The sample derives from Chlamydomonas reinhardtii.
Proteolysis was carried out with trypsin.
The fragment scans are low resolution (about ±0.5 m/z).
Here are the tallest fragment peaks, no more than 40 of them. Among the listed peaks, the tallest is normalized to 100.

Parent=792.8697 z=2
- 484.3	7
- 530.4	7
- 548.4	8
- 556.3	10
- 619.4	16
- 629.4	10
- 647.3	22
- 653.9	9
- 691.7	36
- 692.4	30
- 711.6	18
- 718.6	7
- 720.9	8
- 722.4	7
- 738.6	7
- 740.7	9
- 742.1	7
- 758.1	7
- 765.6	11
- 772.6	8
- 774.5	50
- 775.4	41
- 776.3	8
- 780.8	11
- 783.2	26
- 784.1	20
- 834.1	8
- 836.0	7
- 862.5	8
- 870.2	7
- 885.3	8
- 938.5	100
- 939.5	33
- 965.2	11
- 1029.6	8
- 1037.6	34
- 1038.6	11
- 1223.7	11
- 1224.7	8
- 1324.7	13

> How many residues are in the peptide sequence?
Residue count: 13.

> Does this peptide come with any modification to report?
No.

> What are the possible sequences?
#1 YPTWVPVADYMDK: very high, 99%

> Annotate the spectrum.
b4-18 at 530.4 | b4 at 548.4 | y4 at 556.3 | a5 at 619.4 | b5-18 at 629.4 | b5 at 647.3 | y11-18^2+ at 653.9 | y12^2+ at 711.6 | y8 at 938.5 | y8 isotope at 939.5 | b9 at 1029.6 | y9 at 1037.6 | y9 isotope at 1038.6 | y10 at 1223.7 | y10 isotope at 1224.7 | y11 at 1324.7

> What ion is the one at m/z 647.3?
The peak at m/z 647.3 is b5: the first 5 residues (YPTWV), charge 1+.

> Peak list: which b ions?
b4, b5 and b9.